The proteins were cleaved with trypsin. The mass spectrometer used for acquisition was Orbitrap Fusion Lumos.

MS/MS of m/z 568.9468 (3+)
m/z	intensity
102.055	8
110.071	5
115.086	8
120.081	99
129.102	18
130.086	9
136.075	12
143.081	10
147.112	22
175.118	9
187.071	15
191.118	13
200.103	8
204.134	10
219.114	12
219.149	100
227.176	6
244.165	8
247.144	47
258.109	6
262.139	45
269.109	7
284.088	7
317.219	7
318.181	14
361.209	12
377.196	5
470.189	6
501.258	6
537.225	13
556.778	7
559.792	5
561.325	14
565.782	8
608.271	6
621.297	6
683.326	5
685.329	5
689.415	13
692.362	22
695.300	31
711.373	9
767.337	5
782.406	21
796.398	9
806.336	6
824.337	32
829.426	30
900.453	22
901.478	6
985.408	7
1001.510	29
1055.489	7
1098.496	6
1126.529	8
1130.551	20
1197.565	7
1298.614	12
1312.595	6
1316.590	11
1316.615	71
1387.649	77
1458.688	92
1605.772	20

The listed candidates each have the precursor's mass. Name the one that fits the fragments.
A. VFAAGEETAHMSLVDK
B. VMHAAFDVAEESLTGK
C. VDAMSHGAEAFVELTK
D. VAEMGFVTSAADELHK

Answer: A

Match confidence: 99%
Fragment assignments:
mz,ion
147.11,y1
262.14,y2
361.21,y3
561.33,y5
692.36,y6
829.43,y7
900.45,y8
1001.51,y9
501.26,y9++
1130.55,y10
565.78,y10++
1316.62,y12
1387.65,y13
1458.69,y14
1605.77,y15
247.14,b2
318.18,b3
129.10,y1-H2O
130.09,y1-NH3
556.78,y10-H2O++
621.30,y11-H2O++
1298.61,y12-H2O
685.33,y13-H2O++
219.15,a2
115.09,int. AA-CO
143.08,int. AA
187.07,int. GE
191.12,int. FA-CO
200.10,int. AAG
219.11,int. FA
258.11,int. AGE
269.11,int. HM
102.06,immonium E
110.07,immonium H
120.08,immonium F